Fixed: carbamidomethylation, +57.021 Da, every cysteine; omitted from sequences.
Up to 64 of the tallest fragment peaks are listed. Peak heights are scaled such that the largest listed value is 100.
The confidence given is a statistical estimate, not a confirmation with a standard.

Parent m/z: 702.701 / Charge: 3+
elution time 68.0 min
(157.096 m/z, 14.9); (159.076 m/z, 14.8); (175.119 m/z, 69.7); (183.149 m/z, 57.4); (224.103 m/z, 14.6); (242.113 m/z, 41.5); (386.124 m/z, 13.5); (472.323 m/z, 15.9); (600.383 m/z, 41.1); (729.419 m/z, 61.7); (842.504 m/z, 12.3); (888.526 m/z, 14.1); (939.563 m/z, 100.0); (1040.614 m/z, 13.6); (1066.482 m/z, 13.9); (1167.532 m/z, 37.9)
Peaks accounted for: 175.119 = y(1), 472.323 = y(4), 600.383 = y(5), 729.419 = y(6), 842.504 = y(7), 939.563 = y(8), 1040.614 = y(9), 159.076 = b(2), 1066.482 = b(10), 1167.532 = b(11), 242.113 = b(3)-H2O
Match: ASTASEDRTFTPIEQALIR
Conf.: 0.90
Not ruled out: none
Molecular formula: C90H148N26O32 | Cleavages seen: 8 of 18 | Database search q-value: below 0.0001 | Residues the ladder does not order: A1-S2, T3-F10, A16-I18

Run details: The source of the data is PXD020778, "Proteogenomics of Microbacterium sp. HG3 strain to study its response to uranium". The biological material was derived from Microbacterium sp. Proteins were separated by SDS-PAGE, gel bands were excised and digested with trypsin, and peptides were analysed by nanoLC-MS/MS with a 180-min gradient on a Q Exactive HF. Digestion of the proteins employed trypsin. Instrument of acquisition: Q Exactive HF.